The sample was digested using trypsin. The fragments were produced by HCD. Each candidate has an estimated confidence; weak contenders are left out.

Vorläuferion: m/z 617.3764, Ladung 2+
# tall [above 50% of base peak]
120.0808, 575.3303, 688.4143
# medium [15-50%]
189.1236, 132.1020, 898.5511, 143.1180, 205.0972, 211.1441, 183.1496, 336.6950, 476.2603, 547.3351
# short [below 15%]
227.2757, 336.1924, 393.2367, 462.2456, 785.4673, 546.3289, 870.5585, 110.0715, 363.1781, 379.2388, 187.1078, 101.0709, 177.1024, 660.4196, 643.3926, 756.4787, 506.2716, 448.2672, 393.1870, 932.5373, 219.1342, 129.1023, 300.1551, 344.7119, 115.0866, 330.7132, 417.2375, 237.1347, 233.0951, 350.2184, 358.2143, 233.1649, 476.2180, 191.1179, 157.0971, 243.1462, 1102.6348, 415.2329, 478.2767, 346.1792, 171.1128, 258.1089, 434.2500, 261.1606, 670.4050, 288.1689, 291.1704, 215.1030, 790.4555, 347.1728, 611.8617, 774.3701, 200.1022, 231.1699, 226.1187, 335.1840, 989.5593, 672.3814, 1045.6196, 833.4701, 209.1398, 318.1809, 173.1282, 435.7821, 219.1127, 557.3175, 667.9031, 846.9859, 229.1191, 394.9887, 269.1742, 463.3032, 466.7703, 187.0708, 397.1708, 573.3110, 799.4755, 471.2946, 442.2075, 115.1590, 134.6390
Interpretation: LPQHVLPLFGL
Chance of being right: 0.90
Competing matches: -
Modified residues: none
Elemental formula: C61H96N14O13
Monoisotopic mass: 1232.7281 Da
Matched intensity: 73%
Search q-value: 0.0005
Peak labels:
m/z 132.1020: y(1)
m/z 189.1236: y(2)
m/z 336.1924: y(3)
m/z 546.3289: y(5)
m/z 211.1441: b(2)
m/z 476.2603: b(4)
m/z 575.3303: b(5)
m/z 288.1689: b(5)^2
m/z 688.4143: b(6)
m/z 344.7119: b(6)^2
m/z 785.4673: b(7)
m/z 393.2367: b(7)^2
m/z 898.5511: b(8)
m/z 1045.6196: b(9)
m/z 1102.6348: b(10)
m/z 171.1128: y(2)-H2O
m/z 318.1809: y(3)-H2O
m/z 557.3175: b(5)-H2O
m/z 670.4050: b(6)-H2O
m/z 183.1496: a(2)
m/z 448.2672: a(4)
m/z 547.3351: a(5)
m/z 660.4196: a(6)
m/z 870.5585: a(8)
m/z 177.1024: internal-FG-CO
m/z 205.0972: internal-FG
m/z 209.1398: internal-HV-CO
m/z 226.1187: internal-PQ
m/z 233.1649: internal-LF-CO
m/z 237.1347: internal-HV
m/z 261.1606: internal-LF
m/z 350.2184: internal-HVL
m/z 358.2143: internal-PLF
m/z 363.1781: internal-PQH
m/z 415.2329: internal-PLFG
m/z 462.2456: internal-PQHV
m/z 471.2946: internal-LPLF
m/z 478.2767: internal-QHVL
m/z 672.3814: internal-PQHVLP
m/z 101.0709: imm(Q)
m/z 110.0715: imm(H)
m/z 120.0808: imm(F)